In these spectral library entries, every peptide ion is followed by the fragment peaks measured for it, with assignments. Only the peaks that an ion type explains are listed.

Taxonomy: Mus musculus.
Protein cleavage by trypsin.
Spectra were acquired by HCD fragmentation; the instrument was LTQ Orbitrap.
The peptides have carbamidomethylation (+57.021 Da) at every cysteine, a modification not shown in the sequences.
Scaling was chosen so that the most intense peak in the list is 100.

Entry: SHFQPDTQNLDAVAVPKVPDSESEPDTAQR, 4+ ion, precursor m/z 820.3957
120.081 | 19.62 [F immonium]
175.119 | 15.14 [y1]
213.087 | 12.27 [int. PD]
225.098 | 32.57 [b2]
226.155 | 44.63 [int. PK]
286.139 | 10.49 [int. DAV]
325.223 | 38.01 [int. VPK]
344.174 | 22.39 [y6²⁺]
372.166 | 22.92 [b3]
475.262 | 45.39 [y4]
500.225 | 49.10 [b4]
556.235 | 9.64 [int. PDTQN]
590.291 | 14.81 [y5]
687.341 | 100.00 [y6]
712.302 | 9.58 [b6]
828.396 | 14.01 [y15²⁺]
903.418 | 18.44 [y8]
1055.453 | 18.37 [b9]
1119.495 | 16.76 [y10]
1313.562 | 9.87 [y12-H2O]
1331.570 | 71.63 [y12]
1354.603 | 18.84 [b12]
1430.636 | 10.35 [y13]
1655.795 | 17.40 [y15]
P(correct): 0.99

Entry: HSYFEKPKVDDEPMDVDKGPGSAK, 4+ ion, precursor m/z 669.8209
110.071 | 100.00 [H immonium]
129.102 | 87.89 [y1-H2O]
130.086 | 17.85 [y1-NH3]
147.113 | 18.87 [y1]
197.103 | 14.04 [a2]
218.150 | 11.75 [y2]
223.108 | 20.03 [int. SY-CO]
225.098 | 74.66 [b2]
226.155 | 26.22 [int. KP]
251.103 | 11.78 [int. SY]
344.127 | 35.35 [int. PMD]
388.160 | 15.62 [b3]
429.737 | 10.89 [y9²⁺]
459.256 | 35.08 [y5]
498.269 | 13.73 [y6-H2O]
516.277 | 89.21 [y6]
524.915 | 12.14 [b13³⁺]
535.230 | 14.25 [b4]
601.298 | 25.39 [y12²⁺]
644.373 | 41.65 [y7]
664.273 | 25.00 [b5]
665.820 | 15.33 [y13²⁺]
673.823 | 12.92 [b11²⁺]
684.320 | 16.97 [int. PKVDDE]
729.338 | 19.92 [b12-H2O²⁺]
729.839 | 23.30 [b12-H2O²⁺+i]
738.343 | 47.78 [b12²⁺]
759.399 | 52.54 [y8]
792.367 | 14.71 [b6]
858.468 | 19.92 [y9]
909.903 | 13.07 [b15²⁺]
973.495 | 41.85 [y10]
1104.535 | 14.03 [y11]
1201.589 | 25.02 [y12]
P(correct): 0.99